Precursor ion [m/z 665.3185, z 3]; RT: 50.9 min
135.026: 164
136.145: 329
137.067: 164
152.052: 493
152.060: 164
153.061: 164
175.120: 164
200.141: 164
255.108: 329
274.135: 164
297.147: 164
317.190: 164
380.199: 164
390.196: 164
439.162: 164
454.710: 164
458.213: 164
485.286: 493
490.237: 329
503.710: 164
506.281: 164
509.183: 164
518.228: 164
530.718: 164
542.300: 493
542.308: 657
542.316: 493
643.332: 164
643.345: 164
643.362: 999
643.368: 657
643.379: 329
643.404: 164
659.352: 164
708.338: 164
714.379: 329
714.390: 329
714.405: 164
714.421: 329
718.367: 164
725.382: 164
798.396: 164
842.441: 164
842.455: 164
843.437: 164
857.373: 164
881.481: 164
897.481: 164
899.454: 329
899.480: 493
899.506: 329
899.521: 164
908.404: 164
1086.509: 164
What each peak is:
542.308 → y6
485.286 → y5
899.480 → y11
714.390 → y8
175.120 → y1
200.141 → a2
317.190 → y3
509.183 → b4
643.345 → y7
842.441 → y10
843.437 → y10 iso1
Peptide call: NLS(+79.97)NGGLSNSAGGAATGPAAAR 35% or NLSNGGLS(+79.97)NSAGGAATGPAAAR 35% or NLSNGGLSNS(+79.97)AGGAATGPAAAR 20%
Source protein: Uncharacterized protein (CHLRE_17g703750v5, A0A2K3CP38)
Location: 814-835
Taxon: Chlamydomonas reinhardtii
Observed mass: 1992.934 Da

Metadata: Material from Chlamydomonas reinhardtii was analysed. Cleaved with trypsin. Spectra from TripleTOF 5600.